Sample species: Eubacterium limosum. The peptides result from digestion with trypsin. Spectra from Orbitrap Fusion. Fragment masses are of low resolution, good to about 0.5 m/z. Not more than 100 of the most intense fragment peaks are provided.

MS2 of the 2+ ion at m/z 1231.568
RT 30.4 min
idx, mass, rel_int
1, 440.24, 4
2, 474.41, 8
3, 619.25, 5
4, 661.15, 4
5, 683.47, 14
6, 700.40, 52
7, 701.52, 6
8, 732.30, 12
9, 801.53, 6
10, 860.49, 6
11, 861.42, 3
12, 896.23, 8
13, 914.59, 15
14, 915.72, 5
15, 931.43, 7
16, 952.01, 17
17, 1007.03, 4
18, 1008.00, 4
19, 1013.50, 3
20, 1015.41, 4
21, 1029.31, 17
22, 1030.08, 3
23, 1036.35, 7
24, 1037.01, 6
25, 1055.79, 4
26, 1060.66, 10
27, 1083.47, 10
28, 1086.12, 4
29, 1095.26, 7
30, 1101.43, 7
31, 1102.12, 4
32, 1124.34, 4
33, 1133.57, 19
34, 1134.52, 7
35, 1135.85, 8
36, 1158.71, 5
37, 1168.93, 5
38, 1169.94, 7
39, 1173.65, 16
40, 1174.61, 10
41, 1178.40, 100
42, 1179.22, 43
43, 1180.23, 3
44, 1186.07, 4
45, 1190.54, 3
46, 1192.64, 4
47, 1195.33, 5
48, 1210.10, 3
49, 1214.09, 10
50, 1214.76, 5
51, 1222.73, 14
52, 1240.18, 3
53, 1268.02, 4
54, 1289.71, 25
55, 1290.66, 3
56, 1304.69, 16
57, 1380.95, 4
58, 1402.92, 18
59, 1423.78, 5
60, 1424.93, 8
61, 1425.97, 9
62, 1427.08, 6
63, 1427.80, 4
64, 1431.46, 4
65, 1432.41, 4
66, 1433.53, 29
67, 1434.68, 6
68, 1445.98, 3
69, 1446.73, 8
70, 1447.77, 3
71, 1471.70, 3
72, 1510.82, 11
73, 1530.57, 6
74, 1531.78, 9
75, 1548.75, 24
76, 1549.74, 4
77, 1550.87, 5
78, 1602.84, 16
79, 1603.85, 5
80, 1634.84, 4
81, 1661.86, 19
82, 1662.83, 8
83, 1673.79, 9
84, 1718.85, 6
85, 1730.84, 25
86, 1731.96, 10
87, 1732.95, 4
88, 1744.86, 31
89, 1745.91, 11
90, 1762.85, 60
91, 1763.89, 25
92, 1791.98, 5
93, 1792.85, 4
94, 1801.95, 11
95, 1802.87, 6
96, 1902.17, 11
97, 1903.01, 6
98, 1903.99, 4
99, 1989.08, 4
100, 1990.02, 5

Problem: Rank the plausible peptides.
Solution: LC(cam)YSHAGAAEIMEDLTPENVNK
Estimated probability: 99%
Close rivals: none close

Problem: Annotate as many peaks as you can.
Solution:
mz,ion
474.41,y4
683.47,y6-NH3
700.40,y6
701.52,y6 iso1
732.30,b6
801.53,y7
860.49,b8
861.42,b8 iso1
914.59,y8
915.72,y8 iso1
931.43,b9
1060.66,b10
1095.26,y20 2+
1158.71,y10
1173.65,b11
1174.61,b11 iso1
1222.73,precursor-H2O 2+
1289.71,y11
1290.66,y11 iso1
1304.69,b12
1402.92,y12
1531.78,y13
1548.75,b14
1549.74,b14 iso1
1602.84,y14
1603.85,y14 iso1
1661.86,b15
1662.83,b15 iso1
1673.79,y15
1730.84,y16
1731.96,y16 iso1
1744.86,b16-H2O
1745.91,b16-H2O iso1
1762.85,b16
1763.89,b16 iso1
1801.95,y17
1802.87,y17 iso1
1989.08,b18
1990.02,b18 iso1

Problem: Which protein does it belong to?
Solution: Flavin-dependent thymidylate synthase (thyX, A0AAC9W3D8), residues 26 to 47.

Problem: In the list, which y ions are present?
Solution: y4, y6, y7, y8, y10, y11, y12, y13, y14, y15, y16, y17 and y20.

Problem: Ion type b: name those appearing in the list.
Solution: b6, b8, b9, b10, b11, b12, b14, b15, b16 and b18.